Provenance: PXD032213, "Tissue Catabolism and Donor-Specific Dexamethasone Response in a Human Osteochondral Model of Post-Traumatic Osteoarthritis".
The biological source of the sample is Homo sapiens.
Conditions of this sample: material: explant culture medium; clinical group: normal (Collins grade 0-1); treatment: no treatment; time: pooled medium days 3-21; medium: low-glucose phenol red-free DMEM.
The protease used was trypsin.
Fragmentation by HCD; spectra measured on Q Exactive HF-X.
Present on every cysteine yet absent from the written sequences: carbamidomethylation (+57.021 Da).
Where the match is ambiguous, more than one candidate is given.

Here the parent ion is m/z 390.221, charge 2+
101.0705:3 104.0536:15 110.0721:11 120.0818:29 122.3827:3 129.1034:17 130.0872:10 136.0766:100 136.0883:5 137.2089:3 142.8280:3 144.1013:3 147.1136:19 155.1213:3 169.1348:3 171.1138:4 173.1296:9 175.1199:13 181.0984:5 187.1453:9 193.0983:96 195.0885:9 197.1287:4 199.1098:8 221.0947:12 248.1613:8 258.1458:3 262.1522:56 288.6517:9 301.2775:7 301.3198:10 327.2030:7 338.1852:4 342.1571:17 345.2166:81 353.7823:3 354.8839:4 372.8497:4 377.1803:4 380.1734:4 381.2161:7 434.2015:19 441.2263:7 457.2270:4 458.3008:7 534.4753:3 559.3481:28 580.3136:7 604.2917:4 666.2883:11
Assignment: GYTLPTK
Probability correct: 99%
Matched intensity: 57% | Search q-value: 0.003 | From protein: Cartilage intermediate layer protein 1 (CILP, O75339) | Location: 469-475 | Protein's organism: Homo sapiens | Specificity: one end was not made by the enzyme | Order not fixed by the main ion series: G1-Y2
Annotated peaks: {"129.1034": "y1-H2O", "130.0872": "y1-NH3", "136.0766": "imm(Y)", "147.1136": "y1", "171.1138": "int PT-CO", "181.0984": "int PT-H2O", "193.0983": "a2", "199.1098": "int PT", "221.0947": "b2", "248.1613": "y2", "327.2030": "y3-H2O", "345.2166": "y3", "381.2161": "p-H2O++", "458.3008": "y4", "559.3481": "y5"}